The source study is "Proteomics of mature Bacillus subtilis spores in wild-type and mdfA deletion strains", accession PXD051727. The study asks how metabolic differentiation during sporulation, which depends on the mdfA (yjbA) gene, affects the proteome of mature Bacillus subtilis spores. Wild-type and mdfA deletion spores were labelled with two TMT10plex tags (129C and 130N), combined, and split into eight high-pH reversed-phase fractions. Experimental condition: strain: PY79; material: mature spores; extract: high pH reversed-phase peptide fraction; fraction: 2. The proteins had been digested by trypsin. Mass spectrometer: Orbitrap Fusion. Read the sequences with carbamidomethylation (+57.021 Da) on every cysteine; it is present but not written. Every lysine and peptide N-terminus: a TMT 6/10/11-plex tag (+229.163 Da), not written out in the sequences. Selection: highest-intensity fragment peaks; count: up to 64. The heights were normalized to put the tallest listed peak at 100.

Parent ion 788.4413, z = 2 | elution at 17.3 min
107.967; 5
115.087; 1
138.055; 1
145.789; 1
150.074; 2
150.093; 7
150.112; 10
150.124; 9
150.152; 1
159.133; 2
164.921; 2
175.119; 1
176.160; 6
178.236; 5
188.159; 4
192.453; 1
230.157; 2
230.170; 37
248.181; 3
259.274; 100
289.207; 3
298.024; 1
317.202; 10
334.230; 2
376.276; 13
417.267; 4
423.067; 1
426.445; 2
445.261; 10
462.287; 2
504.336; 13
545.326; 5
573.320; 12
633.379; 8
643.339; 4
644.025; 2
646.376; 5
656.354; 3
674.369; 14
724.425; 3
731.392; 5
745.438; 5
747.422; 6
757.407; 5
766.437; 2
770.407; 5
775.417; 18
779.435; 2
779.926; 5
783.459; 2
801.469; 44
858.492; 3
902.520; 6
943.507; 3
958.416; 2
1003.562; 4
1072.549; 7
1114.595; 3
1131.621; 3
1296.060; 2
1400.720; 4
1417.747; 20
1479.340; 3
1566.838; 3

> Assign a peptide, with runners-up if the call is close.
SQQTTPAEQK (prob. 0.99)

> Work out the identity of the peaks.
  230.170 intact tag
  289.207 a1
  317.202 b1
  376.276 y1
  417.267 a2
  445.261 b2
  504.336 y2
  545.326 a3
  573.320 b3
  633.379 y3
  646.376 a4
  656.354 b4-H2O
  674.369 b4
  747.422 a5
  757.407 b5-H2O
  775.417 b5
  779.435 parent-H2O²⁺
  779.926 parent-NH3²⁺
  783.459 y5-H2O
  801.469 y5
  902.520 y6
  943.507 b7
  1003.562 y7
  1072.549 b8
  1114.595 y8-NH3
  1131.621 y8

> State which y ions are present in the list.
y1, y2, y3, y5, y6, y7 and y8.